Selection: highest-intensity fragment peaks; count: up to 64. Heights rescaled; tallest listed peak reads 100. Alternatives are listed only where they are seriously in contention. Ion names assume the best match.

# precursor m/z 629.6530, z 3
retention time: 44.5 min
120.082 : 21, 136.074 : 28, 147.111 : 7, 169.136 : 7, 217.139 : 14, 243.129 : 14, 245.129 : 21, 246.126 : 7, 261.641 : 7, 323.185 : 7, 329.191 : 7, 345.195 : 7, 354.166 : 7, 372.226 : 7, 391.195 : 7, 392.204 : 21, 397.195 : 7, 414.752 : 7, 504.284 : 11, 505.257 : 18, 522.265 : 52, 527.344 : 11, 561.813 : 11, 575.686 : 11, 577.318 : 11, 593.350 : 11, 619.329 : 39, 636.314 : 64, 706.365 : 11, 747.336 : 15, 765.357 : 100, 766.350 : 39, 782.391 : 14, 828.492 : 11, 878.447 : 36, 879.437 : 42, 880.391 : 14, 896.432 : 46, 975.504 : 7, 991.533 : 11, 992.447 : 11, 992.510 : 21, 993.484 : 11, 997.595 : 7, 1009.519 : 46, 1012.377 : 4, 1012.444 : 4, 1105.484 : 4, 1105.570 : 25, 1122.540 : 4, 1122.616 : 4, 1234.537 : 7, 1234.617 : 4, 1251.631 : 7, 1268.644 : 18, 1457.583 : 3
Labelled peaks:
120.082,immonium F
136.074,immonium Y
217.139,a2
245.129,b2
261.641,y4^2
392.204,b3
504.284,internal-LYNL
522.265,y4
619.329,b5
636.314,y5
747.336,y6-H2O
765.357,y6
782.391,b6
878.447,y7
896.432,b7
991.533,y8
992.510,b8-NH3
1009.519,b8
1105.570,y9
1122.616,b9
1234.617,b10-NH3
1251.631,b10
1268.644,y10
Best hit: IMFNLYNLLENPYSR 99%
Molecular formula: C87H131N21O24S; Calculated mass: 1885.9397 Da; Precursor error: -1.3 ppm; Matched intensity: 65%; Neutral mass: 1885.937 Da; Order not shown by the fragments: I1-M2, N4-L5, P12-R15

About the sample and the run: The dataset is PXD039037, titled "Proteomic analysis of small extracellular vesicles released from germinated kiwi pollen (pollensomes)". Taxon: Actinidia chinensis. Recorded for this sample: material: extracellular vesicles from pollen; treatment: germinated pollen; medium: germination medium (10% sucrose, boric acid, calcium nitrate). Digested with trypsin. Instrument: TripleTOF 6600.